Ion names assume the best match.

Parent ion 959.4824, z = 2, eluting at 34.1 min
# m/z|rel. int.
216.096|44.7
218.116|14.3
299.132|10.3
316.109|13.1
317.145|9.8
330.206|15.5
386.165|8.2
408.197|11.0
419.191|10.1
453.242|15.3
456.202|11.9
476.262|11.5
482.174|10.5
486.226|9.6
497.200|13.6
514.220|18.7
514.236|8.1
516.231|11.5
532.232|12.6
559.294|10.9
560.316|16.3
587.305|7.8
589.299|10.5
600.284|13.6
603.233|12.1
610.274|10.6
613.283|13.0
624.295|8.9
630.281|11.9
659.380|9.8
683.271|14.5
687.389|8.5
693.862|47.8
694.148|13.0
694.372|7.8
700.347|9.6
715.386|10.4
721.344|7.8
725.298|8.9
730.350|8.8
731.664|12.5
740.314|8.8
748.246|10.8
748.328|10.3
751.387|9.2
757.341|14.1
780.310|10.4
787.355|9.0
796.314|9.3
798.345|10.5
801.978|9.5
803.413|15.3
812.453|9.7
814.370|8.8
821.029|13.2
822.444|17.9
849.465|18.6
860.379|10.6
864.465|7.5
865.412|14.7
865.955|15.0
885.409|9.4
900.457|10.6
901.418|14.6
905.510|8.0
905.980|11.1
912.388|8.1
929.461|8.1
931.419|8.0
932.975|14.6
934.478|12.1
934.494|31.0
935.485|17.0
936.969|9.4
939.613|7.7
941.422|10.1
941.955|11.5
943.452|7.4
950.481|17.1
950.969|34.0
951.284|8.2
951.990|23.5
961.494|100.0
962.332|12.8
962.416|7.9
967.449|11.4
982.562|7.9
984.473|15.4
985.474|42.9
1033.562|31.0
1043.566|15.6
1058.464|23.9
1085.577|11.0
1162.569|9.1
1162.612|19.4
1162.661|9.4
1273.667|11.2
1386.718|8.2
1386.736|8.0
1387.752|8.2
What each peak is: y5 560.316, y6 +V 659.380, y9 +SST 934.494, y10 +V 1033.562, y14 1386.736, y14^2+ 693.862, b3 +TSQ 317.145, b5 +TN 532.232, b7 +PQ 757.341, b8 +G 814.370, b9 +A 885.409, b10 +V 984.473, y18-NH3^2+ 900.457, b3-H2O 299.132, b5-H2O 514.220, b7-NH3 740.314, b10-NH3 967.449, precursor-H2O^2+ 950.481, precursor-NH3^2+ 950.969, internal-PQGAV 453.242
Best match: TSQTNPQGAVSSTVSGLQR (confidence 90%)
Modifications: none | Elemental formula: C77H132N26O31 | Calculated monoisotopic mass: 1916.9552 Da | Bond coverage: 8 of 18 | Taxon: Homo sapiens | Precursor neutral mass: 1916.950 Da | Residues the ladder does not order: T1-Q3, T4-N5, P6-Q7, S11-T13, S15-R19

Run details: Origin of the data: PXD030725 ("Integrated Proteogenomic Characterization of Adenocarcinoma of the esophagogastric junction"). Species sampled: Homo sapiens. Experimental condition: material: esophagogastric junction tissue. The protein sample was treated with trypsin for digestion. Instrument used: autoflex.